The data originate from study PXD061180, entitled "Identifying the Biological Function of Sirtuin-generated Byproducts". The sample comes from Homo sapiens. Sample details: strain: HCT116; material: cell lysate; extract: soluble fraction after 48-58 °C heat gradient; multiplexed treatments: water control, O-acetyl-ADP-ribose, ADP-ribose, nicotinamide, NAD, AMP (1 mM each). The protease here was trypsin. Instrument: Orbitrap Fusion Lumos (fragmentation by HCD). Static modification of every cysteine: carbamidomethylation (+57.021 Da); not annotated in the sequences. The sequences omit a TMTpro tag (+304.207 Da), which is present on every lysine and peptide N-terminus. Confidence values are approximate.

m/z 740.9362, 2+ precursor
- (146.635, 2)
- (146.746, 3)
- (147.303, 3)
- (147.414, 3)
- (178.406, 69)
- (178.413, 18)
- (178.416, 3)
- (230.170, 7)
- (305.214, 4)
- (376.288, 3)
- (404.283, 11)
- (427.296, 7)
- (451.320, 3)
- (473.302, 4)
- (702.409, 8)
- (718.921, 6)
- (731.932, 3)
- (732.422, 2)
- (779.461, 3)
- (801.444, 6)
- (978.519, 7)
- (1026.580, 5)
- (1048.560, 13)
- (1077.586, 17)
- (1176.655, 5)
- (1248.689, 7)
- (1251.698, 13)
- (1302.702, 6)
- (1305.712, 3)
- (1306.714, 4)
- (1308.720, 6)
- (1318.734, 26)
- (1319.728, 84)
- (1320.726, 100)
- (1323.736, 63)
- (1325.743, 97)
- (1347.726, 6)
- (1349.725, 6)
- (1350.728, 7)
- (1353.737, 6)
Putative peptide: VVFEQTK with a sodium ion in place of a proton (+21.982 Da) (unlocalised)
Certainty: possible
Assigned peaks: 305.214 (whole tag); 376.288 (a1); 404.283 (b1); 451.320 (y1); 731.932 (prec-H2O^2); 732.422 (prec-NH3^2); 801.444 (b4); 978.519 (y5); 1077.586 (y6)